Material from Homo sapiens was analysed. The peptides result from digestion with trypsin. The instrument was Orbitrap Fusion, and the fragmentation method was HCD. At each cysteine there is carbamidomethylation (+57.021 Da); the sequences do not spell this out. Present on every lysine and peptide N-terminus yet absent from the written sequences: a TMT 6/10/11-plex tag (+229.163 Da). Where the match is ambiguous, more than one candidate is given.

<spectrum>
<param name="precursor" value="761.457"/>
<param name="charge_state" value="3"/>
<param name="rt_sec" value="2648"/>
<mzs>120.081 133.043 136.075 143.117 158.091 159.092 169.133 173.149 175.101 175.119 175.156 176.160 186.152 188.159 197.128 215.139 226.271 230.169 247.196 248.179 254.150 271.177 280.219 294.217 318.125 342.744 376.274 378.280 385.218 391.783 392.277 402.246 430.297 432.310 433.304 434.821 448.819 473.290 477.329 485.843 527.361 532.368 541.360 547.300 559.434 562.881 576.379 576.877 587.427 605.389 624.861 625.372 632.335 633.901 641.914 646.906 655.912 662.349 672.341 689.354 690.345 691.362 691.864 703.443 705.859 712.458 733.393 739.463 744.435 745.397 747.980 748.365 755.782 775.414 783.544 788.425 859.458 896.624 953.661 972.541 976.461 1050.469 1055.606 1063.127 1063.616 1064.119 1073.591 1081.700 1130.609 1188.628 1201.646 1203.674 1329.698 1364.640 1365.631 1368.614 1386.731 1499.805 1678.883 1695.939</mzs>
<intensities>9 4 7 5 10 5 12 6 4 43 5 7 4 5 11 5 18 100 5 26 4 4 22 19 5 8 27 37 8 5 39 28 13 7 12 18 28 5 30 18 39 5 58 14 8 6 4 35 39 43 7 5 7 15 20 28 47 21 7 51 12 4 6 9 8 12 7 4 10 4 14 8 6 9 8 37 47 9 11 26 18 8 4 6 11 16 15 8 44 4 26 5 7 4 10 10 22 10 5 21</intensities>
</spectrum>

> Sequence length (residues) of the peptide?
Length: 19 residues.

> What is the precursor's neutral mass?
2281.349 Da, the result of (m/z minus 1.00728) times 3.

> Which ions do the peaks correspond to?
mz,ion
158.091,y1-NH3
169.133,internal-PV-CO
175.119,y1
197.128,internal-PV
215.139,internal-TL
230.169,cleaved tag
271.177,y2-NH3
294.217,b1++
342.744,b2++
385.218,y4-NH3
392.277,b3++
402.246,y4
448.819,b4++
477.329,b5++
541.360,b6++
559.434,a1
576.877,b7++
587.427,b1
605.389,b8++
632.335,y6
646.906,b9-H2O++
655.912,b9++
689.354,y7
703.443,b10-H2O++
712.458,b10++
739.463,b11-NH3++
747.980,b11++
755.782,precursor-NH3+++
783.544,b3
788.425,y8
859.458,y9
896.624,b4
953.661,b5
972.541,y10
1073.591,y11
1081.700,b6
1130.609,y12
1201.646,y13
1329.698,y14
1386.731,y15
1499.805,y16
1695.939,y18

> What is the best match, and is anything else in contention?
{"KPVLGQAGTLAVGTEGGLR": "99%"}

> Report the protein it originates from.
Alpha-mannosidase 2C1 (MAN2C1, Q9NTJ4), residues 750 to 768.

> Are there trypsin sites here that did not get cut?
No, none.